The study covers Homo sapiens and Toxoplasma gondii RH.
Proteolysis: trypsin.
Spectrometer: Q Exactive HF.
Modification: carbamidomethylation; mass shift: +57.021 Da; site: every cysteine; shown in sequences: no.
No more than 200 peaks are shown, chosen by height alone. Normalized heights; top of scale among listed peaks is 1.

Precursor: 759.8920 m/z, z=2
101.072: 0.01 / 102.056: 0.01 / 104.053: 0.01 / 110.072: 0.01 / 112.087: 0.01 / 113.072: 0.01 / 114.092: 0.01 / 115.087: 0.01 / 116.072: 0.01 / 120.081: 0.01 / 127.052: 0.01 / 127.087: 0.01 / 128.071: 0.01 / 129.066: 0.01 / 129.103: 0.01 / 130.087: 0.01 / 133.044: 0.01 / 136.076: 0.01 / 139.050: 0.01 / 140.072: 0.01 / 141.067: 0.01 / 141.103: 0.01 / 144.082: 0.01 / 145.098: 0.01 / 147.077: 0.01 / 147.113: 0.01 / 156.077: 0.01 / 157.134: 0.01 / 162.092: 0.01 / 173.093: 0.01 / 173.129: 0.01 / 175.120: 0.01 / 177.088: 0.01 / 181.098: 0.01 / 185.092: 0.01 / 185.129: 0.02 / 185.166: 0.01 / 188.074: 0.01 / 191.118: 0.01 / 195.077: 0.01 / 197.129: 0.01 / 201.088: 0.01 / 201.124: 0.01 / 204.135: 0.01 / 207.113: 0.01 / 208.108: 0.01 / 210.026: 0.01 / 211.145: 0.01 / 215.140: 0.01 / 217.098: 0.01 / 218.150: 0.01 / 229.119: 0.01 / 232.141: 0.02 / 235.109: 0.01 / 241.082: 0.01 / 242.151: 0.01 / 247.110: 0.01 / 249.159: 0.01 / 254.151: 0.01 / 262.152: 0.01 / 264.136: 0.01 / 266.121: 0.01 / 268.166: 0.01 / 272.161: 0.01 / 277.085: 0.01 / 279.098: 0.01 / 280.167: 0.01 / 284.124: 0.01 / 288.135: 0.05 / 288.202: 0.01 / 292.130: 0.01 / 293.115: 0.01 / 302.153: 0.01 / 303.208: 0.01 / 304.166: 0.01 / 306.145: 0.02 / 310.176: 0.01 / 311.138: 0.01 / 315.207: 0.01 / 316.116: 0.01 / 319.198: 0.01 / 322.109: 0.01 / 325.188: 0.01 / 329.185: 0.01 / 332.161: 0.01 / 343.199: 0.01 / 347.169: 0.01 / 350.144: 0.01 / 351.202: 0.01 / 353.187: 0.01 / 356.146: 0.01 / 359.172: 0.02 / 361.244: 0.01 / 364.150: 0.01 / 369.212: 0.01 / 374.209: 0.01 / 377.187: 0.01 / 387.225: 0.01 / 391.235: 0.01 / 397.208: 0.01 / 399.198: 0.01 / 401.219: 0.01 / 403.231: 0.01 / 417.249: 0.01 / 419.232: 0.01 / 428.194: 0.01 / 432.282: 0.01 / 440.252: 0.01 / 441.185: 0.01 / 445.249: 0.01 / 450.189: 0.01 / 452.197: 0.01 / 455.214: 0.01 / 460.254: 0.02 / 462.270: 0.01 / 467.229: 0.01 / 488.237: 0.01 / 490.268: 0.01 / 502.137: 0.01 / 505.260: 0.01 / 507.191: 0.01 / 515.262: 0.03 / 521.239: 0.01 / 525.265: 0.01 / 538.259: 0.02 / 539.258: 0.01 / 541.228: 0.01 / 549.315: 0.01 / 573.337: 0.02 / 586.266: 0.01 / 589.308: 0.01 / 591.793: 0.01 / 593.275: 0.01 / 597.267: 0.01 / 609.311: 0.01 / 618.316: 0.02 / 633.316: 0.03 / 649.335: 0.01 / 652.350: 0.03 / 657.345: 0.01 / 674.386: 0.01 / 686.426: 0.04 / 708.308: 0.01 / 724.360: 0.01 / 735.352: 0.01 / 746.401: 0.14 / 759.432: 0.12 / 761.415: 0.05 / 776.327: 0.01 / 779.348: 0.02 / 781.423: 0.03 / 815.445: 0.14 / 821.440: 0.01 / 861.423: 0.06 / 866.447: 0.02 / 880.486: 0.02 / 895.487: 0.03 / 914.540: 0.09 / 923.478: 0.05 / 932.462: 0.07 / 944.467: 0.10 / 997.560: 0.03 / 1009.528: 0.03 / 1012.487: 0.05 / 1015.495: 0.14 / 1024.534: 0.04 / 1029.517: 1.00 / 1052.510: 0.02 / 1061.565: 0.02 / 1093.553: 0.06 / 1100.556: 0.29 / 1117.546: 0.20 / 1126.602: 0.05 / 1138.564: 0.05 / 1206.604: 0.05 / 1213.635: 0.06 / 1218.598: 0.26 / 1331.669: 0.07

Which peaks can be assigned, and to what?
175.120 is y1, 505.260 is y4, 633.316 is y5, 746.401 is y6, 861.423 is y7, 932.462 is y8, 1029.517 is y9, 515.262 is y9 2+, 1100.556 is y10, 235.109 is b2, 306.145 is b3, 419.232 is b4, 490.268 is b5, 1213.635 is b12, 1012.487 is y9-NH3, 217.098 is b2-H2O, 288.135 is b3-H2O, 401.219 is b4-H2O, 207.113 is a2, 391.235 is a4, 462.270 is a5, 157.134 is internal AL-CO, 185.129 is internal AL, 201.124 is internal DI-CO, 229.119 is internal DI, 242.151 is internal IQ, 254.151 is internal SAL-H2O, 272.161 is internal SAL, 284.124 is internal PAD, 343.199 is internal SALA, 397.208 is internal PADI, 525.265 is internal PADIQ, 101.072 is imm(Q), 104.053 is imm(M), 112.087 is imm(R-NH3), 120.081 is imm(F)

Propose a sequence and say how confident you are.
FSALAPADIQQAMR, secure, 99%
Probable second peptide in the scan: AAGEEM[Oxidation]VELILDGR, 2+, precursor 759.88. Ions: 232.141 is y2, 347.169 is y3, 460.254 is y4, 573.337 is y5, 686.426 is y6, 914.540 is y8, 1061.565 is y9